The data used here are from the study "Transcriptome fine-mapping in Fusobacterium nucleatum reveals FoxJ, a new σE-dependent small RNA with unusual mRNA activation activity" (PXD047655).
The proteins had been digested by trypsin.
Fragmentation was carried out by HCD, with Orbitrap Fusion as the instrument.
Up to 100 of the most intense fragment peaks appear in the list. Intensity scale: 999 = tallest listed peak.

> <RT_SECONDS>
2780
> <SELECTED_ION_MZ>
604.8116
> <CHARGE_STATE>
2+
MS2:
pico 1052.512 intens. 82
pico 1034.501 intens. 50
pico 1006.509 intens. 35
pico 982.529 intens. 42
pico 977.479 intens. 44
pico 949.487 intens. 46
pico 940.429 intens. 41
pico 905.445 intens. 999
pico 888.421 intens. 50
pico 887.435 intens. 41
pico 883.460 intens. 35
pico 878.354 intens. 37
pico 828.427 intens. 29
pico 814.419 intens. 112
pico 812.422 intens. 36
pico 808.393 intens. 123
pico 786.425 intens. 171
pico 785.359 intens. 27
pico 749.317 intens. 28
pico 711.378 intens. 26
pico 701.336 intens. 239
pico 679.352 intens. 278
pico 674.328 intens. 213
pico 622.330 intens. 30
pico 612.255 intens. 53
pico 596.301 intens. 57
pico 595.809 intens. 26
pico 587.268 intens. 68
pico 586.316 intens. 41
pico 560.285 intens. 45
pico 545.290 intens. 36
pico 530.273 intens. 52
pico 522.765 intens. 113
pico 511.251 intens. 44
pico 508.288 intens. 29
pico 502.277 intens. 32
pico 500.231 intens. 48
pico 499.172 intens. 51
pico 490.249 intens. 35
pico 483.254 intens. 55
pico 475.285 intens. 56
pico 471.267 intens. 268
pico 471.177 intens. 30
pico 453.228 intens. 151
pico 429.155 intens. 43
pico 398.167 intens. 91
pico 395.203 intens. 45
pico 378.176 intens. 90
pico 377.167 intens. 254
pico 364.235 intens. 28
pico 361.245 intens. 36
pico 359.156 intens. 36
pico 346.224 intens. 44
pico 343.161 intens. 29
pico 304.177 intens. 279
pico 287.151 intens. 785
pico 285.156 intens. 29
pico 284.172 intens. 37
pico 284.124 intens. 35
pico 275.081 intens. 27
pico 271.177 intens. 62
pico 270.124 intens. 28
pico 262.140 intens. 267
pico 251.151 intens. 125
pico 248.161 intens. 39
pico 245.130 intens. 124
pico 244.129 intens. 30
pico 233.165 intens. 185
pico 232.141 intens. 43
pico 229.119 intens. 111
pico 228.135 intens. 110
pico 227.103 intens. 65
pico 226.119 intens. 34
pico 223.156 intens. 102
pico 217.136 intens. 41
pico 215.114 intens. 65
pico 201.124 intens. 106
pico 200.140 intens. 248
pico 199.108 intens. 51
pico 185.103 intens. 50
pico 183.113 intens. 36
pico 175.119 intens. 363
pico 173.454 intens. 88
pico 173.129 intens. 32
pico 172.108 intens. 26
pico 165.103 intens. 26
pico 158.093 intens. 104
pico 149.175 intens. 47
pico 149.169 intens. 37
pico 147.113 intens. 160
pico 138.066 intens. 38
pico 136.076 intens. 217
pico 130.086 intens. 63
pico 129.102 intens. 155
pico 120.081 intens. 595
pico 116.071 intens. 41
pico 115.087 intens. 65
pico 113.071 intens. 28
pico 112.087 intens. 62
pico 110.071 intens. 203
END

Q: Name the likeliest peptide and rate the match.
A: FRPEGNIYGR
Posterior probability: 99%

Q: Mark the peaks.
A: y1 at 175.119, y2 at 232.141, y3 at 395.203, y4 at 508.288, y5 at 622.330, y6 at 679.352, y7 at 808.393, y8 at 905.445, y8^2 at 453.228, b2 at 304.177, b4 at 530.273, b6 at 701.336, b7 at 814.419, b8 at 977.479, b9 at 1034.501, y1-NH3 at 158.093, y2-NH3 at 215.114, y3-NH3 at 378.176, y8-H2O at 887.435, y8-NH3 at 888.421, y9-NH3^2 at 522.765, b2-NH3 at 287.151, a4 at 502.277, a7 at 786.425, a8 at 949.487, a9 at 1006.509, prec-H2O^2 at 595.809, prec-NH3^2 at 596.301, internal-PE-CO at 199.108, internal-NI-CO at 200.140, internal-PE at 227.103, internal-NI at 228.135, internal-PEG at 284.124, internal-GNI at 285.156, internal-PEGN at 398.167, internal-PEGNI at 511.251, immonium R-NH3 at 112.087, immonium F at 120.081, immonium Y at 136.076

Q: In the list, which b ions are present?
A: b2, b4, b6, b7, b8 and b9.

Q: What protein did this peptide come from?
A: Urocanate hydratase (hutU, D5RDU2), residues 84 to 93.